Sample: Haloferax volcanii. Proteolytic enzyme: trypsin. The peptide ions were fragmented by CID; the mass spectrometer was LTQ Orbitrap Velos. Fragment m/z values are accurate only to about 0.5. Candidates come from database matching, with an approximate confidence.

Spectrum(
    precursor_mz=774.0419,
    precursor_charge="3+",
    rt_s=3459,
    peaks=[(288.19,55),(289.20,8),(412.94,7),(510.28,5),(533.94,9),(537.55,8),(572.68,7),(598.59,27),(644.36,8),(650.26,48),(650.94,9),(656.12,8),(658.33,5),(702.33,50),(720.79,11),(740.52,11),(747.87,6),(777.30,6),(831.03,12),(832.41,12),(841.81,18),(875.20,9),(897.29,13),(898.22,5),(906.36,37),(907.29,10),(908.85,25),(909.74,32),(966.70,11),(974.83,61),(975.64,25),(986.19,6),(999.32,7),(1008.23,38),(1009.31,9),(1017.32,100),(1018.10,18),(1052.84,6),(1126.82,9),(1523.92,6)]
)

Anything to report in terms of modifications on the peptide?
No modification to report.

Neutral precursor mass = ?
From (m/z − 1.00728) × 3 we get 2319.104 Da.

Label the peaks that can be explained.
y2 = 288.19, y6 2+ = 412.94, b5 = 510.28, y8 2+ = 533.94, y9 2+ = 598.59, y15 3+ = 650.26, y10 2+ = 656.12, y17 3+ = 702.33, y11 2+ = 720.79, y12 2+ = 777.30, y13-H2O 2+ = 832.41, y13 2+ = 841.81, y14-H2O 2+ or y14-NH3 2+ = 897.29, y14 2+ = 906.36, y15 2+ = 974.83, b17-H2O 2+ = 1008.23, b17 2+ = 1017.32, y17 2+ = 1052.84

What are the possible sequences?
  TDGVHEEIEDELEHRKDLR [firm]

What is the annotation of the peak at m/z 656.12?
m/z 656.12 represents y10 2+, namely the last 10 residues (DELEHRKDLR), charge 2+.

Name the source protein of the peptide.
RNB domain-containing ribonuclease (FQA18_14845, A0A558G808), residues 57 to 75.